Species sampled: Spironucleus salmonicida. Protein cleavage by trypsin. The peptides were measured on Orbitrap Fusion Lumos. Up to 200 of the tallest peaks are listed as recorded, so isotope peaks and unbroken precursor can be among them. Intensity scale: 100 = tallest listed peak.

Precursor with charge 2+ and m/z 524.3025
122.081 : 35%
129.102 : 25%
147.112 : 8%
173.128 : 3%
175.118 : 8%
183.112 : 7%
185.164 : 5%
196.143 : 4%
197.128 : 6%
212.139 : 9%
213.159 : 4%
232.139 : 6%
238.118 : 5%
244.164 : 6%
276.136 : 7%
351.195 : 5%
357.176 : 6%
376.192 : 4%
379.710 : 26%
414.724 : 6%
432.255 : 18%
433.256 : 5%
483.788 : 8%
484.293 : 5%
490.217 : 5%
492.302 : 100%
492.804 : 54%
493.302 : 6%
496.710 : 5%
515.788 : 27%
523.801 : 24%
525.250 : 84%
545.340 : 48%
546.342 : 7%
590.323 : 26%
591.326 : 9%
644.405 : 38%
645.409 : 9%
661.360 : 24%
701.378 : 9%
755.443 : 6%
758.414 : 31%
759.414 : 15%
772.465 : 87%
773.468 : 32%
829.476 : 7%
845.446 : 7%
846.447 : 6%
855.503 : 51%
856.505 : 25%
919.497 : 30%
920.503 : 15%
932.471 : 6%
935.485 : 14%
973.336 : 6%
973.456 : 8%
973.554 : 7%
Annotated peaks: [(175.118, "y1 +R"), (232.139, "y2 +G"), (432.255, "y4 +SL"), (545.340, "y5 +L"), (644.405, "y6 +V"), (772.465, "y7 +Q"), (919.497, "y8 +M[Oxidation]"), (276.136, "b2 +KM[Oxidation]"), (755.443, "y7-NH3"), (855.503, "y8-CH4SO"), (212.139, "b2-CH4SO"), (492.302, "prec-CH4SO^2"), (515.788, "prec-NH3^2"), (433.256, "y4 iso1"), (492.804, "prec-CH4SO^2 iso1"), (493.302, "prec-CH4SO^2 iso2"), (546.342, "y5 iso1"), (645.409, "y6 iso1"), (773.468, "y7 iso1"), (856.505, "y8-CH4SO iso1"), (920.503, "y8 iso1")]
Match: KM[Oxidation]QVLSLGR (99%)
Chemical formula: C44H82N14O13S | Precursor error: -0.2 ppm | Bonds covered: 7 of 8 | Species: Spironucleus salmonicida
Another precursor seems to contribute: LSSPATLNSR, 2+, precursor 523.28. Ions: y3 376.192, y5 590.323, y6 661.360, y7 758.414, y8 845.446, y9 932.471